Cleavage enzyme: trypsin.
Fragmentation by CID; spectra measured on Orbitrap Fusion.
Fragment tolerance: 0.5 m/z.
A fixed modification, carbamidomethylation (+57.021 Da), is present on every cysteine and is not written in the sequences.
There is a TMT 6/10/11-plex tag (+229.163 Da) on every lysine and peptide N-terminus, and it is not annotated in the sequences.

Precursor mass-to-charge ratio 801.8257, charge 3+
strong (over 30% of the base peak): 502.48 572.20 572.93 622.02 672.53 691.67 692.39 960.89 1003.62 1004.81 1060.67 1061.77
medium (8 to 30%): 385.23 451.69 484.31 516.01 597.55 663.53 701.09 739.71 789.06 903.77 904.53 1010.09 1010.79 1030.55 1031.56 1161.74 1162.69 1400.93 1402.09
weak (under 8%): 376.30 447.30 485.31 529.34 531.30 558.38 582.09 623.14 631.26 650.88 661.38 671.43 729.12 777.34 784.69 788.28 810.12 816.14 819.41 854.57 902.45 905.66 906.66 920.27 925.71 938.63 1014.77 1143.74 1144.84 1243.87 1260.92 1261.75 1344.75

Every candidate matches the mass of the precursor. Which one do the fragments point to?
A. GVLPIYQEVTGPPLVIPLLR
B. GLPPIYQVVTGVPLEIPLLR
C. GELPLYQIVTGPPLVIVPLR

The answer is C. Tally of matched b and y ions: 3 for A, 1 for B and 17 for C.

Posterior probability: 0.99
Ion assignments: y3 (385.23) | y4 (484.31) | y5 (597.55) | y9 (1003.62) | y9^2+ (502.48) | y10 (1060.67) | y10^2+ (531.30) | y11 (1161.74) | y12 (1260.92) | b3 (529.34) | b6 (902.45) | b6^2+ (451.69) | b7 (1030.55) | b7^2+ (516.01) | b10^2+ (672.53) | b11 (1400.93) | b11^2+ (701.09) | b14^2+ (854.57) | b16^2+ (960.89) | b17^2+ (1010.09) | b10-H2O^2+ (663.53) | b13-H2O^2+ (789.06) | b9^2+ or y12-H2O^2+ (622.02) | y12 M+1 (1261.75)